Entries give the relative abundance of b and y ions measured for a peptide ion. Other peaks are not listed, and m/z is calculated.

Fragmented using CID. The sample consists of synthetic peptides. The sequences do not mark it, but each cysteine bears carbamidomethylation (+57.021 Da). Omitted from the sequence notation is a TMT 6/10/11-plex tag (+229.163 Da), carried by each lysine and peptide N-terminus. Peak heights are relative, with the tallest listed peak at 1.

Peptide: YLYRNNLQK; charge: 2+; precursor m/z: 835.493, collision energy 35
366.2343,0.04 <y4++>
376.2757,0.87 <y1+>
393.2336,0.68 <b1+>
470.2661,0.01 <b5++>
501.3063,0.05 <y6++>
504.3343,0.46 <y2+>
506.3176,0.56 <b2+>
527.2876,0.08 <b6++>
582.8380,0.13 <y7++>
583.8296,0.11 <b7++>
617.4184,0.39 <y3+>
639.3800,0.15 <y8++>
647.8589,0.31 <b8++>
669.3809,0.36 <b3+>
731.4613,0.44 <y4+>
825.4821,0.16 <b4+>
845.5042,0.72 <y5+>
939.5250,0.27 <b5+>
1001.6053,0.25 <y6+>
1053.5679,0.32 <b6+>
1164.6687,0.44 <y7+>
1166.6520,0.44 <b7+>
1277.7527,0.67 <y8+>
1294.7106,1.00 <b8+>

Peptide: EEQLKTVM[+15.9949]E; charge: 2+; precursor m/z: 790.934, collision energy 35
295.0958,0.02 <y2+>
359.2128,0.05 <b1+>
488.2554,0.10 <b2+>
543.8316,0.23 <b5++>
594.3555,0.33 <b6++>
616.3140,0.08 <b3+>
643.8896,1.00 <b7++>
717.4073,0.32 <b8++>
729.3980,0.10 <b4+>
852.4698,0.05 <y5+>
965.5539,0.03 <y6+>
1086.6559,0.04 <b5+>
1093.6124,0.06 <y7+>
1187.7036,0.02 <b6+>
1222.6550,0.04 <y8+>
1286.7720,0.03 <b7+>

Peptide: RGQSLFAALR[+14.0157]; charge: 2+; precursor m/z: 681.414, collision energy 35
302.2187,0.02 <y2+>
373.2558,0.03 <y3+>
386.2713,0.19 <b1+>
443.2928,0.03 <b2+>
444.2929,0.03 <y4+>
459.7716,0.16 <b6++>
488.7823,0.01 <y9++>
495.2901,0.38 <b7++>
530.8087,1.00 <b8++>
571.3514,0.05 <b3+>
587.3507,0.63 <b9++>
591.3613,0.04 <y5+>
658.3834,0.09 <b4+>
704.4454,0.06 <y6+>
771.4675,0.05 <b5+>
791.4774,0.06 <y7+>
918.5359,0.06 <b6+>
919.5359,0.08 <y8+>
976.5574,0.72 <y9+>
989.5730,0.09 <b7+>
1060.6101,0.30 <b8+>
1173.6942,0.57 <b9+>

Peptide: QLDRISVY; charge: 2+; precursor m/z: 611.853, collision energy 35
182.0812,0.03 <y1+>
281.1496,0.04 <y2+>
358.2288,0.28 <b1+>
371.7241,0.34 <b4++>
428.2661,0.10 <b5++>
433.2425,0.06 <y7++>
471.3128,0.14 <b2+>
471.7821,0.70 <b6++>
481.2657,0.17 <y4+>
521.3163,0.79 <b7++>
586.3398,1.00 <b3+>
637.3668,0.92 <y5+>
742.4409,0.04 <b4+>
752.3937,0.10 <y6+>
855.5250,0.01 <b5+>
865.4778,0.31 <y7+>
942.5570,0.08 <b6+>
1041.6254,0.04 <b7+>

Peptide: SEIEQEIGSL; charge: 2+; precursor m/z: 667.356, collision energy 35
219.1339,0.08 <y2+>
276.1554,0.29 <y3+>
389.2395,0.33 <y4+>
446.2448,0.08 <b2+>
518.2820,0.17 <y5+>
559.3289,0.42 <b3+>
646.3406,0.29 <y6+>
688.3715,0.17 <b4+>
775.3832,0.08 <y7+>
816.4301,0.21 <b5+>
945.4727,1.00 <b6+>
1058.5568,0.96 <b7+>
1115.5781,0.25 <b8+>

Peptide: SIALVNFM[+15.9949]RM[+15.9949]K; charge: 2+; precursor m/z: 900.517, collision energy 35
317.2022,0.14 <b1+>
376.2757,0.32 <y1+>
430.2863,0.25 <b2+>
501.3234,0.21 <b3+>
523.3112,0.18 <y2+>
544.2831,0.04 <y6++>
593.8173,0.07 <y7++>
614.4075,0.64 <b4+>
639.3655,0.04 <b9++>
650.3594,0.07 <y8++>
679.4122,0.18 <y3+>
685.8779,0.18 <y9++>
713.4759,1.00 <b5+>
742.4200,0.07 <y10++>
826.4476,0.07 <y4+>
827.5188,0.57 <b6+>
973.5161,0.11 <y5+>
974.5872,0.18 <b7+>
1087.5590,0.36 <y6+>
1121.6227,0.11 <b8+>
1186.6274,0.29 <y7+>
1277.7238,0.21 <b9+>
1299.7114,0.18 <y8+>
1370.7485,0.21 <y9+>
1424.7592,0.25 <b10+>
1483.8326,0.04 <y10+>

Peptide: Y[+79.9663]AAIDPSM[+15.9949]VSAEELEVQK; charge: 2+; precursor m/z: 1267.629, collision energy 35
376.2757,0.02 <y1+>
473.1999,0.04 <b1+>
504.3343,0.03 <y2+>
544.2370,0.04 <b2+>
603.4027,0.04 <y3+>
615.2741,0.07 <b3+>
728.3582,0.10 <b4+>
732.4453,0.03 <y4+>
843.3851,1.00 <b5+>
845.5294,0.12 <y5+>
846.4398,0.03 <y13++>
974.5720,0.04 <y6+>
1103.6146,0.03 <y7+>
1174.6517,0.04 <y8+>
1360.6057,0.03 <b10+>
1560.6854,0.01 <b12+>
1689.7280,0.01 <b13+>
1691.8723,0.44 <y13+>
1806.8993,0.05 <y14+>

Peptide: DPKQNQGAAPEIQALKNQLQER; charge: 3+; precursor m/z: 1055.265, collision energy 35
345.1971,0.14 <b1+>
613.8483,0.07 <b7++>
649.3669,0.21 <b8++>
684.8854,0.14 <b9++>
785.4673,0.14 <y11++>
787.4057,0.14 <y6+>
797.9331,0.14 <b11++>
898.5150,0.64 <y13++>
918.5045,0.07 <b13++>
934.0336,0.07 <y14++>
954.0230,0.14 <b14++>
998.0629,0.07 <y16++>
1144.6636,0.14 <y7+>
1183.1429,0.07 <y19++>
1257.7477,0.07 <y8+>
1297.7264,0.07 <b8+>
1328.7848,0.14 <y9+>
1368.7635,0.21 <b9+>
1410.2982,1.00 <y21++>
1456.8434,0.07 <y10+>
1495.3373,0.14 <b21++>
1796.0227,0.14 <y13+>

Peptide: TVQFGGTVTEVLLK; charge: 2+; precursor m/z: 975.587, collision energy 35
331.2179,0.07 <b1+>
376.2757,0.67 <y1+>
430.2863,0.26 <b2+>
489.3598,0.31 <y2+>
558.3448,0.46 <b3+>
566.3630,0.04 <y8++>
602.4438,0.24 <y3+>
696.9186,0.07 <y11++>
701.5123,0.28 <y4+>
705.4133,0.37 <b4+>
760.9479,0.28 <y12++>
762.4348,0.19 <b5+>
810.4821,0.19 <y13++>
819.4562,0.19 <b6+>
830.5549,0.15 <y5+>
920.5039,0.48 <b7+>
931.6025,1.00 <y6+>
1019.5723,0.13 <b8+>
1030.6710,0.19 <y7+>
1120.6200,0.15 <b9+>
1131.7186,0.13 <y8+>
1188.7401,0.19 <y9+>
1245.7616,0.46 <y10+>
1249.6626,0.20 <b10+>
1348.7310,0.28 <b11+>
1392.8300,0.35 <y11+>
1461.8151,0.30 <b12+>
1520.8885,0.20 <y12+>
1574.8992,0.43 <b13+>
1619.9570,0.13 <y13+>